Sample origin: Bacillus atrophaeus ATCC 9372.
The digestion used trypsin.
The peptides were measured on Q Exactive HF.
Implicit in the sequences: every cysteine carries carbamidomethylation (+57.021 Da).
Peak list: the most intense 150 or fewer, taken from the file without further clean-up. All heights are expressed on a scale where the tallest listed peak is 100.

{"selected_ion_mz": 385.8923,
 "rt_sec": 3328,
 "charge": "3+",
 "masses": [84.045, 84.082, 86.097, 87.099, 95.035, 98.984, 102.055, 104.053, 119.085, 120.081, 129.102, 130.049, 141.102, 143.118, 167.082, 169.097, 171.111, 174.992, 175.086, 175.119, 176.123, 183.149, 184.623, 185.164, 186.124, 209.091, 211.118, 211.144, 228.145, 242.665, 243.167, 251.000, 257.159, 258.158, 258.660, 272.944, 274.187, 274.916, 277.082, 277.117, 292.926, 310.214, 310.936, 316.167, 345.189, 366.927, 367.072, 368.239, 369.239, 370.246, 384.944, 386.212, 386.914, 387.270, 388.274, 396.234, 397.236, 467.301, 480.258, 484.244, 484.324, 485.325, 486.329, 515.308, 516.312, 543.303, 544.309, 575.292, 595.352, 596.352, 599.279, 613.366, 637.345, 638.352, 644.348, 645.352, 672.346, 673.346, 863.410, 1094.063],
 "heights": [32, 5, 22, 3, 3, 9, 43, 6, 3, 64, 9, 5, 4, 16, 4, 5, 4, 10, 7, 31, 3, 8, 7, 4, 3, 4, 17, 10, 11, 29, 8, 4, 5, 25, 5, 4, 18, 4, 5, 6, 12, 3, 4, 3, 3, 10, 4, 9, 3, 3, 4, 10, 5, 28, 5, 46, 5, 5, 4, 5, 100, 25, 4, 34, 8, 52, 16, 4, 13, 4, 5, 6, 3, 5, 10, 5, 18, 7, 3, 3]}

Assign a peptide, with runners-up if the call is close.
ARPAFEPLVR 99%

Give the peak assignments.
y4 484.324; F immonium 120.081; b5 543.303; b4 396.234; E immonium 102.055; a5 515.308; E-H2O immonium 84.045; y1 175.119; y4 2+ 242.665; y4 13C 485.325; L/I immonium 86.097; y2 274.187; b6 672.346; b2-NH3 211.118; b5 13C 544.309; y5-H2O 595.352; b2 228.145; int(PL) 211.144; a6 644.348; a4 368.239; int(PL-CO) 183.149; a5 13C 516.312; y4 2+ 13C 243.167; b6 13C 673.346; y5 613.366; int(FE) 277.117; a6 13C 645.352; y4-NH3 467.301; int(PA) 169.097; y2-NH3 257.159; b4 13C 397.236; y4 13C2 486.329; int(PA-CO) 141.102; y5-H2O 13C 596.352; y3-NH3 370.246; int(PAF) 316.167; int(PLV) 310.214; a4 13C 369.239; y1 13C 176.123; L/I immonium 13C 87.099

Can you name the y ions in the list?
y1, y2, y4 and y5.

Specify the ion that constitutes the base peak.
It is y4 at m/z 484.324: the last 4 residues (PLVR), charge 1+.

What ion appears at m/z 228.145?
Assignment for m/z 228.145: b2, i.e. the first 2 residues (AR), charge 1+.

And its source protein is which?
Phospholipid phosphatase (BATR1942_08530, A0ABM5LY74), residues 102 to 111.